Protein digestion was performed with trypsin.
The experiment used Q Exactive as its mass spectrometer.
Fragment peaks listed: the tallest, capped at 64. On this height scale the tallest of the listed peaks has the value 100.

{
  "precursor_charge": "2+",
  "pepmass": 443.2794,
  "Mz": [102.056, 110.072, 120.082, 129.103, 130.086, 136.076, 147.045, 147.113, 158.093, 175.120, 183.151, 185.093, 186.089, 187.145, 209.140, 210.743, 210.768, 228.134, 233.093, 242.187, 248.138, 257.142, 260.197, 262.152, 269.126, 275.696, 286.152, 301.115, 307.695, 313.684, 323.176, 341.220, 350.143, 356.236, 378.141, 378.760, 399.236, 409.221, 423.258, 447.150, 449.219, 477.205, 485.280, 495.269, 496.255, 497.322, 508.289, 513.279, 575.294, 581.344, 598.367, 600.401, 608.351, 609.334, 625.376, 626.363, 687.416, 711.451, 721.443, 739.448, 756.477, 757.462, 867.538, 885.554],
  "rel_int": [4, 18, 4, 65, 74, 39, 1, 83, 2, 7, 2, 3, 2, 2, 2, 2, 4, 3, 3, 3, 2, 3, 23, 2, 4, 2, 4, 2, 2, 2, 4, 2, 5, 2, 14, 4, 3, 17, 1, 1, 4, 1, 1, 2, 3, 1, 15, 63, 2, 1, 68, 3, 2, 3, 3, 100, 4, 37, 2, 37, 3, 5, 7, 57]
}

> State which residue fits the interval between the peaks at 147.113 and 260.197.
The peaks are 113.084 apart, matching leucine or isoleucine (L/I) with residue mass 113.084.

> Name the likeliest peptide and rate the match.
ERINLLK (confidence 0.99)

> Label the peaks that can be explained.
ion	m/z
a1	102.056
y1-H2O	129.103
y1-NH3	130.086
y1	147.113
internal IN	228.134
y2-H2O	242.187
b4-H2O 2+	248.138
b4 2+	257.142
y2	260.197
b2-NH3	269.126
b2	286.152
b5 2+	313.684
internal INL	341.220
y6 2+	378.760
b3	399.236
a4	485.280
b4-H2O	495.269
b4-NH3	496.255
internal RINL	497.322
b4	513.279
a5	598.367
y5	600.401
b5-H2O	608.351
b5-NH3	609.334
b5	626.363
a6	711.451
b6-H2O	721.443
b6	739.448
parent	885.554

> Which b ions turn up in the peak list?
b2, b3, b4, b5 and b6.

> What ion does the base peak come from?
Assignment for m/z 626.363: b5, i.e. the first 5 residues (ERINL), charge 1+.

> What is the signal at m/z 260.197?
m/z 260.197 = y2; the last 2 residues (LK), charge 1+.

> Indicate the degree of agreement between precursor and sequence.
From the calculated m/z, 443.2795, an error of -0.1 ppm follows.